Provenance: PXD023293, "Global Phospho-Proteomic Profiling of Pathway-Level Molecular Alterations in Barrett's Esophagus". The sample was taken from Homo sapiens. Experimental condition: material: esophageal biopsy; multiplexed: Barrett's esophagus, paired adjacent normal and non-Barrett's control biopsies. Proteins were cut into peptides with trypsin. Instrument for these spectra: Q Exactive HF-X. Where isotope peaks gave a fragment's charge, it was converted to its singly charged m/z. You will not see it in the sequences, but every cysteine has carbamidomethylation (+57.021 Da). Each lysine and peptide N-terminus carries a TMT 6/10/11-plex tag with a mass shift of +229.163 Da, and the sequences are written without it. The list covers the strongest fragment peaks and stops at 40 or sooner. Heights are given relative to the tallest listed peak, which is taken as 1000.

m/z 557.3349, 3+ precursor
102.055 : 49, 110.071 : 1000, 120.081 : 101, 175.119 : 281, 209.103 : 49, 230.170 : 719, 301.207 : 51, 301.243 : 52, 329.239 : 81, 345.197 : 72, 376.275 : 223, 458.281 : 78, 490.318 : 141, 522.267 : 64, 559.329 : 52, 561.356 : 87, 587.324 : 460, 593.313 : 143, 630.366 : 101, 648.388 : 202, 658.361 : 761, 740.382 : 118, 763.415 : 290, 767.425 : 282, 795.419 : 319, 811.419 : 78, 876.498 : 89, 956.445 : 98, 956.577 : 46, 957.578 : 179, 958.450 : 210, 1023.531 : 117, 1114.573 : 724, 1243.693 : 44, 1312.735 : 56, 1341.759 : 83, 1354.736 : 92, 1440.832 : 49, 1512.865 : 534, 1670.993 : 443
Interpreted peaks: 376.275 = y1 +K, 1341.759 = y7, 329.239 = b1 +V, 301.243 = a1, 102.055 = immonium E, 230.170 = whole tag
Sequences that fit:
1) VVGKYCEK [fairly high]
PTMs: only the fixed ones; Formula: C67[13C]12H131N14[15N]3O19S; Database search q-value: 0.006; Protein match: Clathrin heavy chain 1 (CLTC, Q00610); Residues: 904-911; Species: Homo sapiens; Observed mass: 1668.983 Da